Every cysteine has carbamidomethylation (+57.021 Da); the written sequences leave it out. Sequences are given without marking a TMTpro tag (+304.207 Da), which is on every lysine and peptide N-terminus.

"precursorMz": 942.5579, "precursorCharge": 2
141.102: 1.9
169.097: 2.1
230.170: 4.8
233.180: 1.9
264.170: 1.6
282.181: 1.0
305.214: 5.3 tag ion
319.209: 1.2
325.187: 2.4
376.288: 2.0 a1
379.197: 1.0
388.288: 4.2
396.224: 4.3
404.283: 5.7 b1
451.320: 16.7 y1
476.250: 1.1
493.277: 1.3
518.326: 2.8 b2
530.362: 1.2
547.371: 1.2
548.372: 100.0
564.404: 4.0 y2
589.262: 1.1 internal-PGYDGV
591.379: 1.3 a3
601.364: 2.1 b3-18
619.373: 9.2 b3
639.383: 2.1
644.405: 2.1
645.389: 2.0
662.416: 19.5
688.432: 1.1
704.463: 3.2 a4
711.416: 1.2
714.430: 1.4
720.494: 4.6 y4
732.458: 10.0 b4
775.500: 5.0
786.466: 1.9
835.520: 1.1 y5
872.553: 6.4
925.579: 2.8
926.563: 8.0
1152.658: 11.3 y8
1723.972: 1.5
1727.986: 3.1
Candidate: VNTIPGYDGVIK
Certainty: 99%
Next best: none
Formula: C74[13C]14H144N16[15N]4O24; Calculated monoisotopic mass: 1883.1013 Da; Intensity explained: 30%; Bonds covered: 8 of 11; Protein match: Propionyl-CoA carboxylase alpha chain, mitochondrial-like (LOC103048540, A0A9F2R0H1); Observed mass: 1883.101 Da; Residues the ladder does not order: P5-Y7, G9-V10

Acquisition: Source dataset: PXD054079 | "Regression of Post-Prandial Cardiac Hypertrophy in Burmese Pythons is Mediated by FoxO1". Organism of origin: Python bivittatus. Proteins were subjected to digestion with trypsin. The spectra were recorded on Q Exactive HF-X. Fragment m/z values are singly charged equivalents where a charge could be assigned, and as recorded otherwise.